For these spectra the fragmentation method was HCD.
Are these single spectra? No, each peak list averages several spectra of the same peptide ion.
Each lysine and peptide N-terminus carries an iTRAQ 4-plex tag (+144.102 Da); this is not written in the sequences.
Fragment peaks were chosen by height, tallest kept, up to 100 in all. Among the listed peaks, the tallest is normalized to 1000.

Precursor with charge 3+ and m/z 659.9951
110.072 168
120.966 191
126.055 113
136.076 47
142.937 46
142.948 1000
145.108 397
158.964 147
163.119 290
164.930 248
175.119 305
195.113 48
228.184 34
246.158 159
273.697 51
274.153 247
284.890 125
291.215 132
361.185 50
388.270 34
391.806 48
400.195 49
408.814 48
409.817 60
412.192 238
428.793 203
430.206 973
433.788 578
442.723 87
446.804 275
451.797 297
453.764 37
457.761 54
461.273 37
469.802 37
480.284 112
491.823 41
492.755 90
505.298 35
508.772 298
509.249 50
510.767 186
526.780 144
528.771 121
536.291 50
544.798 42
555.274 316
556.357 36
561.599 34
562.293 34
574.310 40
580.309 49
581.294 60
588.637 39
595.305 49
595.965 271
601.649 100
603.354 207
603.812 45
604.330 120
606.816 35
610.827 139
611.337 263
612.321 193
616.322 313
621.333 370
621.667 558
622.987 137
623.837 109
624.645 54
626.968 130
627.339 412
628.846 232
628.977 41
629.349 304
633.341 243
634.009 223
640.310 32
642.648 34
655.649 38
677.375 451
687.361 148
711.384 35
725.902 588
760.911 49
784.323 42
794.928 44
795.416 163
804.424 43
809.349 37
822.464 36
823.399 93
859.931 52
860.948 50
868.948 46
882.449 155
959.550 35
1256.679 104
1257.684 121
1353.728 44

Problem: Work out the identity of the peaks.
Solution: y1 175.119 | y5 616.322 | y6 687.361 | y7 959.550 | y7++ 480.284 | y8++ 544.798 | y9++ 580.309 | y10 1256.679 | y10++ 628.846 | y11 1353.728 | y11++ 677.375 | y12++ 725.902 | b1 274.153 | b2 361.185 | y8-NH3++ 536.291 | b3-H3PO4 430.206 | a1 246.158 | prec-H3PO4+++ 627.339 | intact tag 145.108 | y10++ 13C 629.349 | y10 13C 1257.684

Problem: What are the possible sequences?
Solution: ESS[+79.9663]PPPAEKAPMVNR
Confidence in the match: 95%

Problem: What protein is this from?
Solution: B-cell linker protein (Blnk, Q9QUN3), residues 194 to 208.

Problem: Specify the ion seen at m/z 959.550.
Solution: You are looking at y7 at m/z 959.550, which corresponds to the last 7 residues (KAPMVNR), charge 1+.

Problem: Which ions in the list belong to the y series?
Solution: y1, y5, y6, y7, y8, y9, y10, y11 and y12.

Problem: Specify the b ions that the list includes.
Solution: b1 and b2.